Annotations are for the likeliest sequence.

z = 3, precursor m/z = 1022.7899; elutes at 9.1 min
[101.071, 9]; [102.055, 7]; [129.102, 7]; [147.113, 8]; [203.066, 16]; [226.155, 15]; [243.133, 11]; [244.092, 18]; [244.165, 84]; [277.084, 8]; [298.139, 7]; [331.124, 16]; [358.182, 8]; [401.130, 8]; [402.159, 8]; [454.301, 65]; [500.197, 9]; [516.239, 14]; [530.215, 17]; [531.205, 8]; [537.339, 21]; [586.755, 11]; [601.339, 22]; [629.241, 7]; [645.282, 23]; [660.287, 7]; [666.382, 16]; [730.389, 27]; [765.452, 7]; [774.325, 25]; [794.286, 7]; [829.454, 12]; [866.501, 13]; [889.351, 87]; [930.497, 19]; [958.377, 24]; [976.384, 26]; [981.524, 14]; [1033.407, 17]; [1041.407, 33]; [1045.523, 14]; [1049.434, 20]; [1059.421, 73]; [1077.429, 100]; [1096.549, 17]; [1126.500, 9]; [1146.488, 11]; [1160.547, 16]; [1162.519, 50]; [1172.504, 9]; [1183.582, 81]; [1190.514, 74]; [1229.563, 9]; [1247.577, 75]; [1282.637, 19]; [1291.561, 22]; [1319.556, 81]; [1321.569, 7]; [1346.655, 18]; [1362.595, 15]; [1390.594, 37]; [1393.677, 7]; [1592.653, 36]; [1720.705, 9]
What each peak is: 1077.43 b(9); 889.35 b(7); 244.17 y(2); 1319.56 b(11); 1183.58 y(11)-64; 1247.58 y(11); 1190.51 b(10); 1059.42 b(9)-18; 454.30 y(4); 1162.52 a(10); 1390.59 b(12); 1592.65 b(14); 976.38 b(8); 774.33 b(6); 958.38 b(8)-18; 645.28 b(5); 1291.56 a(11); 601.34 y(5); 537.34 y(5)-64; 1049.43 a(9); 930.50 y(8); 1346.66 y(12); 244.09 int(DQ); 1096.55 y(10)-64; 530.22 b(9)-18^2; 203.07 int(DS); 666.38 y(6)-64; 1160.55 y(10); 331.12 int(SDQ); 1362.60 a(12); 226.16 y(2)-18; 981.52 y(9)-64; 516.24 b(4); 1045.52 y(9); 866.50 y(8)-64; 829.45 y(7); 243.13 int(IE); 586.76 b(10)-18^2; 1229.56 y(11)-18; 1720.71 b(15); 1172.50 b(10)-18; 101.07 immonium Q; 358.18 int(M(+15.99)PL); 277.08 int(EM(+15.99)); 402.16 int(ASDQ); 147.11 y(1); 765.45 y(7)-64; 102.06 immonium E; 660.29 b(11)^2; 129.10 y(1)-18
First choice: TREEEEDSTIEASDQVSDDTVEM(+15.99)PLPK [0.99]
Mods: oxidation on M23
Chemical formula: C124H200N32O56S
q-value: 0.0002
Measured neutral mass: 3065.348 Da

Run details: Digestion protease: trypsin. These spectra were measured on Orbitrap Fusion Lumos.